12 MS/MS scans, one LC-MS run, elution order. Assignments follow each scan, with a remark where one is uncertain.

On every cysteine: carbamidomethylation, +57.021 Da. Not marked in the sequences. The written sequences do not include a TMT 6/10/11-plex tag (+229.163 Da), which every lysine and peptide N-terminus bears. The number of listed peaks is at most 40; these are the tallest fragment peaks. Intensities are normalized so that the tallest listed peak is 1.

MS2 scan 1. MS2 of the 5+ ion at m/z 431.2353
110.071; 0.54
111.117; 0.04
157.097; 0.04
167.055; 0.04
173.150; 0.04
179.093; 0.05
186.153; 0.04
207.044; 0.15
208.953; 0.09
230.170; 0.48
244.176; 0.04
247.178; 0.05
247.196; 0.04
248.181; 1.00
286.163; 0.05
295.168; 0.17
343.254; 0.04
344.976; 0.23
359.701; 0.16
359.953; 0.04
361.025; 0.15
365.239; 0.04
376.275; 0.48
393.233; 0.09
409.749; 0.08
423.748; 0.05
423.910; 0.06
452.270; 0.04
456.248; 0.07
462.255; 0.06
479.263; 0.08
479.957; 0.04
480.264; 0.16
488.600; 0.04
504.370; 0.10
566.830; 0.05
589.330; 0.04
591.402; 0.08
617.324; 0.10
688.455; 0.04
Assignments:
imm. H	110.07
intact tag	230.17
a1	365.24
y1	376.28
b1	393.23
a2	452.27
b2-H2O	462.26
b2	480.26
a3	589.33
b3	617.32
Suggested sequence: YSHVSQHS[+79.9663]PSKK
Est. probability: 65%
Other possibilities: YSHVSQHSPS[+79.9663]KK - 10%; YSHVS[+79.9663]QHSPSKK - 10%
Precursor neutral mass: 2151.140 Da

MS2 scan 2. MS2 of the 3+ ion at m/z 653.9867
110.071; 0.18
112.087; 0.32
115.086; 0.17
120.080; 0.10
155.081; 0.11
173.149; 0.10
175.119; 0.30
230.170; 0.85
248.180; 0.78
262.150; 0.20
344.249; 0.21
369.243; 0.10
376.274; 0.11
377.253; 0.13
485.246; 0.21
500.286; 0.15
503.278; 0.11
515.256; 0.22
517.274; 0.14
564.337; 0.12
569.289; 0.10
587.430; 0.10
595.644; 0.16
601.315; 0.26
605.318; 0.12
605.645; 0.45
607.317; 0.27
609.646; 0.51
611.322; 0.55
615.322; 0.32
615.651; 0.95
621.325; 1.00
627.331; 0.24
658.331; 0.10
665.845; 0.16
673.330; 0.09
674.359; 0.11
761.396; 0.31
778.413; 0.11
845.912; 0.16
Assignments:
imm. R-NH3	112.09
imm. F	120.08
y1	175.12
intact tag	230.17
y2	262.15
b2-NH3	500.29
y5-H3PO4	515.26
b8++	517.27
parent-H3PO4+++	621.33
b11-NH3++	665.85
y14-H3PO4++	673.33
b11++	674.36
b5-NH3	761.40
Suggested sequence: RMFGGPGTASRPSS[+79.9663]SR
Est. probability: 60%
Other possibilities: RMFGGPGTASRPS[+79.9663]SSR - 20%; RMFGGPGTASRPSSS[+79.9663]R - 5%
Precursor neutral mass: 1958.938 Da

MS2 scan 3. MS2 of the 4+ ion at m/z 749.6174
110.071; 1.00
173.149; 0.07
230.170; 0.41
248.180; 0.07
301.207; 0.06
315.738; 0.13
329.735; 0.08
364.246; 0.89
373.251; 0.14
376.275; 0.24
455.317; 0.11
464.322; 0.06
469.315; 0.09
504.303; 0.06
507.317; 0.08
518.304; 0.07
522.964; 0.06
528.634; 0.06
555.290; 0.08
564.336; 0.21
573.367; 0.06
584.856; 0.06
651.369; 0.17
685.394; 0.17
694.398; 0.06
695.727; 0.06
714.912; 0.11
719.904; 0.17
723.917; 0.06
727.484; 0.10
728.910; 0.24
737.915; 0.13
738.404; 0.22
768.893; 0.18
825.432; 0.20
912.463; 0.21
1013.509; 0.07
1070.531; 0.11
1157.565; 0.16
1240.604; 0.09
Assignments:
imm. H	110.07
intact tag	230.17
b1	301.21
b2++	329.74
b3-H3PO4++	364.25
y1	376.28
b5-H3PO4++	469.32
y2	507.32
b5++	518.30
y3	564.34
b8-H3PO4++	584.86
y4	651.37
b11-H3PO4++	685.39
b3-H3PO4	727.48
b12-H3PO4++	728.91
y5	738.40
b12-H2O++	768.89
y6	825.43
y7	912.46
y8	1013.51
y9	1070.53
y10	1157.57
y11-CH4SO	1240.60
Suggested sequence: AKS[+79.9663]PISSGSGGSHM[+15.9949]SGTSSSSGMK
Est. probability: 98%
Mass error: +0.3 ppm; Precursor neutral mass: 2994.440 Da; Residues whose order the peaks leave open: S3-I5, S6-M14

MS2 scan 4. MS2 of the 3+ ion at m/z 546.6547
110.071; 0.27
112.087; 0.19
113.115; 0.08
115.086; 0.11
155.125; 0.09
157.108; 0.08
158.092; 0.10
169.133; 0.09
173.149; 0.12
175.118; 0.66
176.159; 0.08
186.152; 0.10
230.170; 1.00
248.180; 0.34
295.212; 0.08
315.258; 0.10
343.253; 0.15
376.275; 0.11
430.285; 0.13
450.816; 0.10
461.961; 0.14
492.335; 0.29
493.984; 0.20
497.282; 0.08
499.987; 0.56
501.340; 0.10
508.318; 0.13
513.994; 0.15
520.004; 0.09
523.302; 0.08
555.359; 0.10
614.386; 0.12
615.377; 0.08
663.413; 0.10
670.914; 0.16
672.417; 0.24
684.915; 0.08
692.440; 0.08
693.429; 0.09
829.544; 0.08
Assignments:
imm. R-NH3	112.09
y1-H2O	157.11
y1-NH3	158.09
y1	175.12
intact tag	230.17
a1	315.26
b1	343.25
b2	430.29
b4++	450.82
b5-H3PO4++	492.34
parent-H3PO4+++	513.99
Suggested sequence: LSLKT[+79.9663]PERR
Est. probability: 98%
Mass error: -0.5 ppm; Precursor neutral mass: 1636.942 Da; Residues whose order the peaks leave open: L3-K4, T5-R8

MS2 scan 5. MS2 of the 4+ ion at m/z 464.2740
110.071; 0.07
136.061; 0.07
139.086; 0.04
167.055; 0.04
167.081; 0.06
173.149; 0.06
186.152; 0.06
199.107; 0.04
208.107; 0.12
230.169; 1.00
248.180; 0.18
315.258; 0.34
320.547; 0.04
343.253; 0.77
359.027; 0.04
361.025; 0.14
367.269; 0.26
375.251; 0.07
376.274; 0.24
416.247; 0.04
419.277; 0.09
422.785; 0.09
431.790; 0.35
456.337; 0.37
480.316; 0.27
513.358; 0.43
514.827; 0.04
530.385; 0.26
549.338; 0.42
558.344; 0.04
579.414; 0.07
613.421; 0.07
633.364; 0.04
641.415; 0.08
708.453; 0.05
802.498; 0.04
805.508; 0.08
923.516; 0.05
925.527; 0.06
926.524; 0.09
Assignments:
intact tag	230.17
a1	315.26
y4+++	320.55
b1	343.25
y2++	367.27
y1	376.27
y3-H2O++	422.79
y3++	431.79
b2	456.34
y4++	480.32
b3	513.36
y5-H3PO4++	514.83
y6-H3PO4++	558.34
a4	613.42
b4	641.42
Suggested sequence: ILGQSS[+79.9663]PEKK
Est. probability: 95%
Mass error: +2.0 ppm; Precursor neutral mass: 1853.067 Da; Residues whose order the peaks leave open: S5-S6

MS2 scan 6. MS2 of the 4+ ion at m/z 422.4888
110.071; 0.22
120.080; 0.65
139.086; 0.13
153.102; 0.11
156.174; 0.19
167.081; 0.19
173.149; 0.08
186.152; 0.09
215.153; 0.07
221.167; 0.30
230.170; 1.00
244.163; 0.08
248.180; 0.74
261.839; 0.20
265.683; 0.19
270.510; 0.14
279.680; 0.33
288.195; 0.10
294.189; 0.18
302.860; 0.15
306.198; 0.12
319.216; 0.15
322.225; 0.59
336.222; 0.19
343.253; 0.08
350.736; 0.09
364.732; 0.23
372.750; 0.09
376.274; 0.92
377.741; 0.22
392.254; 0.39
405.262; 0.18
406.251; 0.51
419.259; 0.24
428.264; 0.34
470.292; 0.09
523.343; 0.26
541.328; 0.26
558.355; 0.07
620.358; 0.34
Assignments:
imm. F	120.08
intact tag	230.17
b2++	244.16
b3++	279.68
b4++	336.22
y1	376.27
b5-H3PO4++	377.74
b6-H3PO4++	428.26
b2-NH3	470.29
y2	523.34
b3-NH3	541.33
b3	558.36
y3-NH3	620.36
Suggested sequence: RTAIT[+79.9663]TPNFK
Est. probability: 70%
Other possibilities: RTAITT[+79.9663]PNFK - 30%
Precursor neutral mass: 1685.926 Da

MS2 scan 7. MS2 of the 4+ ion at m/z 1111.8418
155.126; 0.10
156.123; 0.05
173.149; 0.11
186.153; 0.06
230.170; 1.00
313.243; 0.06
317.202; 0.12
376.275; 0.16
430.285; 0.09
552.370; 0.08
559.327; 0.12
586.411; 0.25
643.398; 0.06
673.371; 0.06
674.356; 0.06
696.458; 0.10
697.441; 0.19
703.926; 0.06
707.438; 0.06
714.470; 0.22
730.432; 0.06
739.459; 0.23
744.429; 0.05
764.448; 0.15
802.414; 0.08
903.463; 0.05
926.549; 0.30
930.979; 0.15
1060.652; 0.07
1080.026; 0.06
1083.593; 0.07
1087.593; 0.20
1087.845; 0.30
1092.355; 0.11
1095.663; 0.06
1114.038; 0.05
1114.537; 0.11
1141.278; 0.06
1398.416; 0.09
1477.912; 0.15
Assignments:
intact tag	230.17
b1	317.20
y1	376.28
b2	430.29
internal KPP	552.37
b3	559.33
y3	586.41
internal PTSK	643.40
b4	673.37
y4-H2O	696.46
y4-NH3	697.44
y13+++	707.44
y4	714.47
y9++	739.46
b9++	744.43
internal PPKPD	764.45
b5	802.41
b6	903.46
y6	926.55
b12++	930.98
y13++	1060.65
b15-H3PO4++	1114.04
b15-H3PO4++ M+1	1114.54
y9	1477.91
Suggested sequence: SLENETLNKEEDCHS[+79.9663]PTSKPPKPDQPLK
Est. probability: 98%
Mass error: +0.2 ppm; Precursor neutral mass: 4443.338 Da; Residues whose order the peaks leave open: L7-K9, E10-D12, C13-S15, P16-K19, P20-K22, P23-D24, P26-L27

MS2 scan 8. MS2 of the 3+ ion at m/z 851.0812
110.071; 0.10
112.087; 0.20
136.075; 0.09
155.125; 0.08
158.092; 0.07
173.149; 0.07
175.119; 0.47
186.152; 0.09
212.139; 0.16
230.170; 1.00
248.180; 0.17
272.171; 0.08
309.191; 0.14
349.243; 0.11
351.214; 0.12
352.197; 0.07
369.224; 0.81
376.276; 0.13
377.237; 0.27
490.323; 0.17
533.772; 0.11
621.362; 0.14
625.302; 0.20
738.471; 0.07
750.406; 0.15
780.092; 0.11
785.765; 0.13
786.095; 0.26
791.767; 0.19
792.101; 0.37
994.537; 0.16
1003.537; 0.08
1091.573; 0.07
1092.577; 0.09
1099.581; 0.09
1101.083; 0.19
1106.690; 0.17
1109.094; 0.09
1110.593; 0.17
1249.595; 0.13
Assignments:
imm. R-NH3	112.09
y1-NH3	158.09
y1	175.12
intact tag	230.17
y2	272.17
a1	349.24
y3-H2O	351.21
y3-NH3	352.20
y3	369.22
b1	377.24
b2	490.32
b6++	533.77
b3	621.36
b8-H3PO4++	625.30
b4	750.41
y8-H3PO4	1106.69
b8-H3PO4	1249.60
Suggested sequence: FLMECRNS[+79.9663]PVTKT[+79.9663]PPR
Est. probability: 90%
Other possibilities: FLMECRNS[+79.9663]PVT[+79.9663]KTPPR - 10%
Mass error: -3.0 ppm; Precursor neutral mass: 2550.222 Da; Residues whose order the peaks leave open: C5-R6, N7-T13

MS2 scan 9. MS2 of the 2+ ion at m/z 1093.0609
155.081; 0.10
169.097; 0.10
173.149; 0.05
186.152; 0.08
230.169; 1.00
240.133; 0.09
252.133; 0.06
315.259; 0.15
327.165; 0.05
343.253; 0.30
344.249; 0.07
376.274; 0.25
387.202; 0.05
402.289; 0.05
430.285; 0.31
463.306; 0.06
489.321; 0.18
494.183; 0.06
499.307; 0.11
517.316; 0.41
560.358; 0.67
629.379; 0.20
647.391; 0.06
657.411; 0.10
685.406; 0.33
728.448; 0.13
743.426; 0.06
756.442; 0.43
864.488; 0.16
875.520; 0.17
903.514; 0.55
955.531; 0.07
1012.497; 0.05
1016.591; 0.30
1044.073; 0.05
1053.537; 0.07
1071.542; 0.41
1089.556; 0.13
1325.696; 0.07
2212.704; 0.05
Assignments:
internal PA	169.10
intact tag	230.17
internal PAA	240.13
a1	315.26
internal SPAA	327.17
b1	343.25
y1	376.27
internal PAAF	387.20
a2	402.29
b2	430.29
y2	463.31
a3	489.32
b3-H2O	499.31
b3	517.32
y3	560.36
y4-H3PO4	629.38
a5	657.41
b5	685.41
a6	728.45
y5-H3PO4	743.43
b6	756.44
a7	875.52
b7	903.51
b8	1016.59
parent-H3PO4++	1044.07
y8-H3PO4	1071.54
Suggested sequence: LSSPAAFLPACNS[+79.9663]PSK
Est. probability: 99%
Mass error: +0.8 ppm; Precursor neutral mass: 2184.107 Da; Residues whose order the peaks leave open: P4-A5, P9-S13

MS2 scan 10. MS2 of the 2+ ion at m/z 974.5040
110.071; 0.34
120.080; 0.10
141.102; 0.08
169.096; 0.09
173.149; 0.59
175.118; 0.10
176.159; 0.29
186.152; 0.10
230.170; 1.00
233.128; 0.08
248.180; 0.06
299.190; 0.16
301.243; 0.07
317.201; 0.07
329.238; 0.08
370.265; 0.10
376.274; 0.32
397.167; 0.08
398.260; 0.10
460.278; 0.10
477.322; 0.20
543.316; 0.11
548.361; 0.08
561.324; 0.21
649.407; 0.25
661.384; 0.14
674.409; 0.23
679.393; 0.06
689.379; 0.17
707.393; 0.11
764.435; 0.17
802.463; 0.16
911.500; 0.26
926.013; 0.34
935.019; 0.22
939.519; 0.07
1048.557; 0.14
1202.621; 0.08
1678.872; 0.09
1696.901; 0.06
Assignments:
imm. H	110.07
imm. F	120.08
intact tag	230.17
y1	376.27
b1	397.17
b2-H3PO4	398.26
y2	477.32
y3	548.36
y4	649.41
b5-H3PO4	689.38
y5	764.44
b6-H3PO4	802.46
y6	911.50
b7-H3PO4	939.52
y7	1048.56
Suggested sequence: S[+79.9663]VSGFLHFDTATK
Est. probability: 95%
Mass error: +1.3 ppm; Precursor neutral mass: 1946.993 Da; Residues whose order the peaks leave open: V2-L6

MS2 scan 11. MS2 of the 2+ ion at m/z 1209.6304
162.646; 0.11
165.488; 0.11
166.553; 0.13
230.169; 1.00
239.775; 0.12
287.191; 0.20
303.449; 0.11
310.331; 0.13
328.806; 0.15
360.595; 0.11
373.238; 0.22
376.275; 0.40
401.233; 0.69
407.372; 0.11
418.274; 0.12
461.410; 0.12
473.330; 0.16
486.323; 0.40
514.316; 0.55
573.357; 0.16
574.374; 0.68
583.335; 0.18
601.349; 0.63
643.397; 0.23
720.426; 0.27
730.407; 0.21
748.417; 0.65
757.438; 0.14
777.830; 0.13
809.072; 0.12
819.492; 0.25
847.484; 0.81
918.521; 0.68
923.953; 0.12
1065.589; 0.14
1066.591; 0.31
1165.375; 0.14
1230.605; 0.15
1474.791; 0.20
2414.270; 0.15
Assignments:
intact tag	230.17
b1	287.19
a2	373.24
y1	376.28
b2	401.23
a3	486.32
b3	514.32
a4	573.36
y3	574.37
b4-H2O	583.34
b4	601.35
y4-H3PO4	643.40
a5	720.43
b5-H2O	730.41
b5	748.42
y5-H3PO4	757.44
a6	819.49
b6	847.48
b7	918.52
b8	1065.59
Suggested sequence: GNISFVAFPVSNTNS[+79.9663]PTK
Est. probability: 99%
Mass error: +2.7 ppm; Precursor neutral mass: 2417.246 Da; Residues whose order the peaks leave open: P9-S15, P16-T17

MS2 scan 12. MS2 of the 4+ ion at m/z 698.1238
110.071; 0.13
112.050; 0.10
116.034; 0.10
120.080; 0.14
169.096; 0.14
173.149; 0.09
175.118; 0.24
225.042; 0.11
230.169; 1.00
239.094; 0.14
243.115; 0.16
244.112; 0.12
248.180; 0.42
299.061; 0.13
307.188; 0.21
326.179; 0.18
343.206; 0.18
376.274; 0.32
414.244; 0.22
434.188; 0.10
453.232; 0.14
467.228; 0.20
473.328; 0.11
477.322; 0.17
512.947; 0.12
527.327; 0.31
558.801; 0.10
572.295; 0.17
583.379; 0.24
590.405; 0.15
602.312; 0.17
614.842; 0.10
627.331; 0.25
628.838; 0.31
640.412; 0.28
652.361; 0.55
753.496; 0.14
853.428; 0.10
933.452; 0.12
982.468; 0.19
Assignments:
imm. H	110.07
y1	175.12
intact tag	230.17
y3-NH3	326.18
y3	343.21
y4	414.24
b6++	467.23
y5	527.33
b8++	572.30
b3	602.31
b9++	628.84
y6	640.41
y7	753.50
b6	933.45
Suggested sequence: AWDHGHPLLPASASS[+79.9663]SLLLLAPAR
Est. probability: 25%
Other possibilities: AWDHGHPLLPASASSS[+79.9663]LLLLAPAR - 25%; AWDHGHPLLPASAS[+79.9663]SSLLLLAPAR - 20%; AWDHGHPLLPAS[+79.9663]ASSSLLLLAPAR - 15%
Precursor neutral mass: 2788.466 Da

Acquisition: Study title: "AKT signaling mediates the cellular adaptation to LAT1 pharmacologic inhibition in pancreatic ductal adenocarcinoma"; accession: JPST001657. Taxon: Homo sapiens. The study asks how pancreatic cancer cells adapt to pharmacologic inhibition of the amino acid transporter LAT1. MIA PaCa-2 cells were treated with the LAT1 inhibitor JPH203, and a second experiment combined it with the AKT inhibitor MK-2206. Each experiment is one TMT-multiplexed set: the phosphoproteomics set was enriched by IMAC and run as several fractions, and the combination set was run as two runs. Enzyme used for proteolysis: trypsin. Note that the instrument was Q Exactive.